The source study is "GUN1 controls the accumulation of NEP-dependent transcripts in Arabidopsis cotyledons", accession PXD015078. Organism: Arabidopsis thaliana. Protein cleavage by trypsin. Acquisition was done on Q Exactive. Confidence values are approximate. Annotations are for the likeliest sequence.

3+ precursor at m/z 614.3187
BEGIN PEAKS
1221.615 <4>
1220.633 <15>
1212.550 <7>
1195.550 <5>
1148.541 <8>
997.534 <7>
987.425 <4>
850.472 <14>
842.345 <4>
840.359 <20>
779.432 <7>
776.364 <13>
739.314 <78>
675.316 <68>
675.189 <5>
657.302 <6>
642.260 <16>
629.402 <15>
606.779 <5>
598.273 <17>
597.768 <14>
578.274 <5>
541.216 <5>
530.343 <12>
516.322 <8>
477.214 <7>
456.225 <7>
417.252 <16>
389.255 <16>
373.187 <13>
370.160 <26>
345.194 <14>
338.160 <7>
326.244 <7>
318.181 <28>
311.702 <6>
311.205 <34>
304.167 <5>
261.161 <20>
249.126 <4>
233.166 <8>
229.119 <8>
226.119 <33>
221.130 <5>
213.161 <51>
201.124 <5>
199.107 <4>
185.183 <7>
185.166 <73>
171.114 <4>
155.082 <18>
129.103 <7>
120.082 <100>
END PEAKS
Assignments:
120.082 imm(F)
129.103 y1-18
155.082 internal-PG
171.114 internal-TP-28
185.166 a2
199.107 internal-TP
213.161 b2
221.130 internal-FT-28
226.119 internal-PGA
233.166 internal-LF-28
249.126 internal-FT
261.161 internal-LF
304.167 internal-FGV
318.181 internal-LFG
326.244 b3
338.160 y6-64(2+)
370.160 y6(2+)
373.187 internal-PGAF
417.252 internal-LFGV
477.214 y4-64
530.343 b5
541.216 y4
597.768 y11-18(2+)
598.273 y11-18(2+) M+1
606.779 y11(2+)
629.402 b6
642.260 y5
675.316 y6-64
739.314 y6
776.364 y7-64
840.359 y7
987.425 y8
1148.541 y11-64
1212.550 y11
Candidate peptides:
1. VILFGVPGAFTPTC(cam)SM(ox)K | 99%
Modified residues: carbamidomethylation on C14 and oxidation on M16; Matched intensity: 80%; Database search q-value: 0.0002; Observed mass: 1839.934 Da; Residues whose order the peaks leave open: V1-I2, F4-G5, P7-A9, C14-K17